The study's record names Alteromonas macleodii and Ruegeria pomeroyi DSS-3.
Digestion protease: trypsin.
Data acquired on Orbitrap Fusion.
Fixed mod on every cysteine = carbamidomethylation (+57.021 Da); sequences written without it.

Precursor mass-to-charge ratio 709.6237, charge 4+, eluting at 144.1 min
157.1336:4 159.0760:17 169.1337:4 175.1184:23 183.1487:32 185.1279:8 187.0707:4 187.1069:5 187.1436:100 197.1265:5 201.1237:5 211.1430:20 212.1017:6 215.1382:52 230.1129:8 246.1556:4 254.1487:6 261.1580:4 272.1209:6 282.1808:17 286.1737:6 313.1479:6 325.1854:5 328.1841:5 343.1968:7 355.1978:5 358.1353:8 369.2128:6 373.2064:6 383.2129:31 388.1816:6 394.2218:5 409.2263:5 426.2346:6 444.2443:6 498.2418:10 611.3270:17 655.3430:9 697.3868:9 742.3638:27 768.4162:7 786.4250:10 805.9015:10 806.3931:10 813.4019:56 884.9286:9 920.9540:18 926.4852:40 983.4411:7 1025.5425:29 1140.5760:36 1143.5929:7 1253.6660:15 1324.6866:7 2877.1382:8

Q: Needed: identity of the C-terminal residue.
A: R, arginine.

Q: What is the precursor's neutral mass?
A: Using (m/z − 1.00728) × 4, the mass is 2834.466 Da.

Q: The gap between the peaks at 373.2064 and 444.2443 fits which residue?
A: A gap of 71.0379 fits alanine (A), residue mass 71.0371.

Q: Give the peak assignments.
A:
y1 +R	175.1184
y2 +A	246.1556
y3 +H	383.2129
y4 +D	498.2418
y5 +L	611.3270
y6 +M	742.3638
y7 +A	813.4019
y8 +L	926.4852
y9 +V	1025.5425
y10 +D	1140.5760
y11 +L	1253.6660
y12 +A	1324.6866
y15^2 +GND	805.9015
y17^2 +SA	884.9286
b2 +TI	215.1382
b3 +A	286.1737
b4 +S	373.2064
b5 +A	444.2443
b9	786.4250
b2-H2O	197.1265
b4-H2O	355.1978
b5-H2O	426.2346
b8-H2O	697.3868
b9-H2O	768.4162
a2	187.1436
int IA-CO	157.1336
int AS	159.0760
int PI-CO	183.1487
int IA	185.1279
int DA	187.0707
int PI	211.1430
int ASA-H2O	212.1017
int ASA	230.1129
int API	282.1808
int LDV	328.1841
int IASA	343.1968
int AGND	358.1353
int PIAS	369.2128

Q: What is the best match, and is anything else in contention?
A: TIASAITGAPIASAGNDALDVLAMLDHAR
Reliability: 99%
Alternatives: none

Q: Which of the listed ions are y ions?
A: y1, y2, y3, y4, y5, y6, y7, y8, y9, y10, y11, y12, y15 and y17.